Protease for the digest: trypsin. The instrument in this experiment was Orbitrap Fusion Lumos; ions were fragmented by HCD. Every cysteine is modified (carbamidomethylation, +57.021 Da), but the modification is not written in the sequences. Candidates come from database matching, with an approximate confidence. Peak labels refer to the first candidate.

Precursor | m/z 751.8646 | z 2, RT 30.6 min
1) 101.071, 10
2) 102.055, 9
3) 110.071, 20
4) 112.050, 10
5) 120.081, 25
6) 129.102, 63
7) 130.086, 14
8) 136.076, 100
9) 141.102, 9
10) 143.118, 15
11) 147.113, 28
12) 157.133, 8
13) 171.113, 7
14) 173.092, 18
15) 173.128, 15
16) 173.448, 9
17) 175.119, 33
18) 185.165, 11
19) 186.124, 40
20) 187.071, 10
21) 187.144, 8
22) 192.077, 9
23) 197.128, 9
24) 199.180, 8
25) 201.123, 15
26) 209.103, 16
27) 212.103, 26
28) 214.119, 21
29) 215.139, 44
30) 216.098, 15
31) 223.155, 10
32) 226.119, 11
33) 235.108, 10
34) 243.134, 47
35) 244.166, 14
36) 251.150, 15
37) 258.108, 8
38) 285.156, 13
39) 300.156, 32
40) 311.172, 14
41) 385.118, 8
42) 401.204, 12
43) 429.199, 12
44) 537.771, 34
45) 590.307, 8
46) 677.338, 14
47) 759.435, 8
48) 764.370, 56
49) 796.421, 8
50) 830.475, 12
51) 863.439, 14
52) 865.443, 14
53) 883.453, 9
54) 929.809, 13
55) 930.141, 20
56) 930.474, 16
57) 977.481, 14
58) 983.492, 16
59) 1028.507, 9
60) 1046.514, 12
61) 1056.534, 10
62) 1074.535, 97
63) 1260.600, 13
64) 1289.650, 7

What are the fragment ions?
* 101.071 = immonium Q
* 102.055 = immonium E
* 175.119 = y1
* 215.139 = a2
* 243.134 = b2
* 300.156 = b3
* 311.172 = int PNV
* 401.204 = a4
* 429.199 = b4
* 537.771 = y9^2
* 590.307 = y4
* 677.338 = y5
* 764.370 = y6
* 863.439 = y7
* 977.481 = y8
* 1056.534 = y9-H2O
* 1074.535 = y9
* 1260.600 = y11

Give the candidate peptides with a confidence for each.
IEGEPNVSSTQWR (99%)

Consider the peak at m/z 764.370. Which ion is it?
It is y6 at m/z 764.370: the last 6 residues (SSTQWR), charge 1+.

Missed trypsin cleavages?
No missed cleavages.

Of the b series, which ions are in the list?
b2, b3 and b4.